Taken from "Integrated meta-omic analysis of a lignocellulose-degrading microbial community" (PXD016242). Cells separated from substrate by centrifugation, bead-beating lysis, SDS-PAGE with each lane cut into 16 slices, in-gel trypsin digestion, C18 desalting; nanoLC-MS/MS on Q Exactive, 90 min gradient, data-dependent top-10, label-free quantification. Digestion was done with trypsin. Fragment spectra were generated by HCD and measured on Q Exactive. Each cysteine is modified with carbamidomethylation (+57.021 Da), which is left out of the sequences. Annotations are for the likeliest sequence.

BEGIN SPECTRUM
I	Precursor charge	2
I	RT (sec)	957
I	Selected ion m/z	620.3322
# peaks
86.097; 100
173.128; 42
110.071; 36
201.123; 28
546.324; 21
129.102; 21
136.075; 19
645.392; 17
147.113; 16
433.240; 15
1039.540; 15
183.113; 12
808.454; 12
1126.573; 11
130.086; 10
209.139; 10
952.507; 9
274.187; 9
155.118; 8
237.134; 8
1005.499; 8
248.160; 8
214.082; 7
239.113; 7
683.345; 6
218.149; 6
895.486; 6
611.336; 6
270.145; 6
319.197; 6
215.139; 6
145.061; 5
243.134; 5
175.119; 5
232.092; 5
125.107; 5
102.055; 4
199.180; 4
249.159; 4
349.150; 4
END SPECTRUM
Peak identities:
86.097 L/I immonium
173.128 a2
201.123 b2
546.324 y5
129.102 y1-H2O
136.075 Y immonium
645.392 y6
147.113 y1
433.240 y4
1039.540 y10
183.113 b2-H2O
808.454 y7
1126.573 y11
130.086 y1-NH3
952.507 y9
248.160 y2
214.082 int. SSG-H2O
895.486 y8
270.145 b3-H2O
319.197 y3
145.061 int. SG
232.092 int. SSG
Peptide: LSSGSYVLNATK
Conf.: confident, 99%
Other possibilities: none
Mods: none | Chemical formula: C54H90N14O19 | Calculated monoisotopic mass: 1238.6507 Da | Mass error: -0.7 ppm | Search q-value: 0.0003 | Protein: Elongation factor G (fusA, A3DIZ9) | Location: 334-345 | Residues whose order the peaks leave open: none